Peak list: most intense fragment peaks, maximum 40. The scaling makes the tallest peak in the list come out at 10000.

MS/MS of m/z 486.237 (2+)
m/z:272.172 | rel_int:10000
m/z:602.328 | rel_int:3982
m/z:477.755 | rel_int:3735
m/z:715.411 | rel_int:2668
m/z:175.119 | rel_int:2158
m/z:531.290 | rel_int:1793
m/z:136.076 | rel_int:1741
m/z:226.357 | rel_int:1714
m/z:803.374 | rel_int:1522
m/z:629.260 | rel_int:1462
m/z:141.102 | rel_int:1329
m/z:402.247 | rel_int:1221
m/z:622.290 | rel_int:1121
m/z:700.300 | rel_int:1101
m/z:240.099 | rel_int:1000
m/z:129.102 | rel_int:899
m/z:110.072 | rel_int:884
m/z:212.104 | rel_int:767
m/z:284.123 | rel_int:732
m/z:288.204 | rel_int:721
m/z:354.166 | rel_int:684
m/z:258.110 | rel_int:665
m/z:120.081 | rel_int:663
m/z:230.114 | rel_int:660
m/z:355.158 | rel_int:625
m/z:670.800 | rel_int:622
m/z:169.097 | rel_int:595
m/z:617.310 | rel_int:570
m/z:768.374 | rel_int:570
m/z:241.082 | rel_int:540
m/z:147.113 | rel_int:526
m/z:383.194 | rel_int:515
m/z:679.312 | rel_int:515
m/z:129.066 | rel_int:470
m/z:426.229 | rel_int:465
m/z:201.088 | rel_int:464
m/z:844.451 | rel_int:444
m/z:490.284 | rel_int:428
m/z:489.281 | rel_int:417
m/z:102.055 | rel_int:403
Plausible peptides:
1. APGEVMDPR [confident]
Intensity explained: 41%
Taxon: Homo sapiens
Order not fixed by the main ion series: A1-P2, G3-E4, V5-D7
Peaks accounted for: 102.055 imm(E) | 141.102 a2 | 169.097 b2 | 175.119 y1 | 272.172 y2 | 284.123 internal PGE | 355.158 b4 | 383.194 internal PGEV | 617.310 y5 | 629.260 internal PGEVMD | 700.300 b7 | 803.374 y7
Further peaks fit a co-eluting peptide: QEIAEINR (2+, m/z 486.76): 258.110 b2 | 402.247 y3 | 531.290 y4 | 602.328 y5 | 715.411 y6 | 844.451 y7

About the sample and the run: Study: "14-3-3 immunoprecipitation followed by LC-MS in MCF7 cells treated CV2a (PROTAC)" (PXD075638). organism=Homo sapiens. The sample: strain: MCF7; material: cells; extract: pan-14-3-3 immunoprecipitation. Protease for the digest: trypsin. Data were collected with HCD fragmentation on Orbitrap Exploris 480.